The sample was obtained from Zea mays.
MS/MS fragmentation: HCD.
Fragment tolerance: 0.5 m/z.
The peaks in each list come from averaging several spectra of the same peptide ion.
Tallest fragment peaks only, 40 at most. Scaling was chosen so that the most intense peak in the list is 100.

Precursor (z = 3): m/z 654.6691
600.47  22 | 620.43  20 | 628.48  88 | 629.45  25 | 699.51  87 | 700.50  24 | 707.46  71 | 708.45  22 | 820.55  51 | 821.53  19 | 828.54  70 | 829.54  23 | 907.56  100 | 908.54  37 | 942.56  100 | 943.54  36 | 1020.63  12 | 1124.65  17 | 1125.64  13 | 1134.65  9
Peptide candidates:
1. RVSDGLAENLSLSEAWSK | 0.99
Mods: none
Chemical formula: C84H136N24O30
Monoisotopic mass: 1960.9854 Da
Bond coverage: 7 of 17
Source protein: Photosystem II CP47 reaction center protein (psbB, P05641)
Organism: Zea mays
Residues the ladder does not order: R1-A7, E14-K18
Peak assignments:
a6: 600.47
y5: 620.43
b6 or b12 2+: 628.48
b7: 699.51
b7 isotope: 700.50
y6: 707.46
y6 isotope: 708.45
y7: 820.55
y7 isotope: 821.53
b8: 828.54
b8 isotope: 829.54
y8: 907.56
b9: 942.56
b9 isotope: 943.54
y9: 1020.63
b11-H2O: 1124.65
b11-H2O isotope: 1125.64
y10: 1134.65